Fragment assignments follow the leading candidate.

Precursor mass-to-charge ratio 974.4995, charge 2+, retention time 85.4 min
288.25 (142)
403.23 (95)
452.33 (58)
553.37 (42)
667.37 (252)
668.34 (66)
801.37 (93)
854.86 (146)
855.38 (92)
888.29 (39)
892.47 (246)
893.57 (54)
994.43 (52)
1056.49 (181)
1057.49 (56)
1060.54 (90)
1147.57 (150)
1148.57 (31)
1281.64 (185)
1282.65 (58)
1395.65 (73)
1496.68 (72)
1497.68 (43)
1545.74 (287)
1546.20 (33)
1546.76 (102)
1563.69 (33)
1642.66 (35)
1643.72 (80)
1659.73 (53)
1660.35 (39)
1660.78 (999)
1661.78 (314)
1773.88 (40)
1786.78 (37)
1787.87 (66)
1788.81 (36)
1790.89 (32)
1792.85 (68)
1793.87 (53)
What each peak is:
288.25: y2+
403.23: y3+
452.33: b1+
553.37: b2+
667.37: b3+
668.34: b3+ iso1
801.37: y6+
888.29: y7+
892.47: b5+
893.57: b5+ iso1
1056.49: y9+
1057.49: y9+ iso1
1060.54: b7+
1147.57: b8+
1148.57: b8+ iso1
1281.64: y11+
1282.65: y11+ iso1
1395.65: y12+
1496.68: y13+
1497.68: y13+ iso1
1545.74: b11+
1642.66: b12-H2O+
1643.72: b12-NH3+
1660.78: b12+
1661.78: b12+ iso1
1773.88: b13+
Peptide: [+304.2071]-FTNPQPASPWDN[+0.9840]LR [very strong]
Molecular formula: C82[13C]7H131N21[15N]2O26
Calculated mass: 1946.9811 Da
Intensity explained: 82%
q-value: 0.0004
Neutral mass: 1946.984 Da
Order not fixed by the main ion series: P4-Q5, P6-A7, P9-D11

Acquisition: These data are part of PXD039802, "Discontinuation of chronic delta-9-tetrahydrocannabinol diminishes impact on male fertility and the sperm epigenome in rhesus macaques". The sample analysed here came from Macaca mulatta. The sample: run type: fraction series; material: seminal fluid; mixed conditions: pre-THC, moderate THC, heavy THC and post-discontinuation samples plus pooled reference. The proteins had been digested by trypsin. Instrument: Orbitrap Fusion. Fragment m/z values are accurate only to about 0.5.